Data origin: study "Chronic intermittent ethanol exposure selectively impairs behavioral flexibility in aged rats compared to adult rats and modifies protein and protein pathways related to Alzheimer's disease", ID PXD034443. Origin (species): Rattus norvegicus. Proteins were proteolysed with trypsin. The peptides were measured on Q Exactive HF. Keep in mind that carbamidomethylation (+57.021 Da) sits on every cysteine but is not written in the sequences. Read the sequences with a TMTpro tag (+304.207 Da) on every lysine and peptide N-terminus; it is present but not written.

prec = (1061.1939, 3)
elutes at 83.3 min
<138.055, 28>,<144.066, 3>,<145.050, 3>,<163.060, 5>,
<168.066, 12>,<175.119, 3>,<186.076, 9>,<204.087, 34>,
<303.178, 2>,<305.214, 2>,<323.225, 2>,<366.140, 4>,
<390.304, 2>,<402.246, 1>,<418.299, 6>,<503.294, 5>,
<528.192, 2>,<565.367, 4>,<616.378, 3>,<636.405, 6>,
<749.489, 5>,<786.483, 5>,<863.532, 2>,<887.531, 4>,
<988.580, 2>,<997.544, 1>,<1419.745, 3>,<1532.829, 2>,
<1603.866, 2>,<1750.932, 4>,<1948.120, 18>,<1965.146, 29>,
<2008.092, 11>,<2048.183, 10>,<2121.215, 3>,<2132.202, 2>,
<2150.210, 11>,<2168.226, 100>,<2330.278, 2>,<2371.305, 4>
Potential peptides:
  LFALNNTTGLITVQR with an N-glycan of composition HexNAc2Hex5 (+1216.423 Da); the site is not settled (0.90)
Explained peaks: ox HexNAc fragment at 138.06, ox HexNAc fragment at 144.07, ox HexNAc-2H2O at 168.07, y1 at 175.12, ox HexNAc-H2O at 186.08, ox HexNAc at 204.09, y2 at 303.18, whole tag at 305.21, ox HexHexNAc at 366.14, a1 at 390.30, y3 at 402.25, b1 at 418.30, y4 at 503.29, ox Hex2HexNAc at 528.19, b2 at 565.37, y5 at 616.38, b3 at 636.41, b4 at 749.49, y7 at 786.48, b5 at 863.53, y8 at 887.53, y9 at 988.58, Y0 at 1965.15, Y1 at 2168.23, Y2 at 2371.31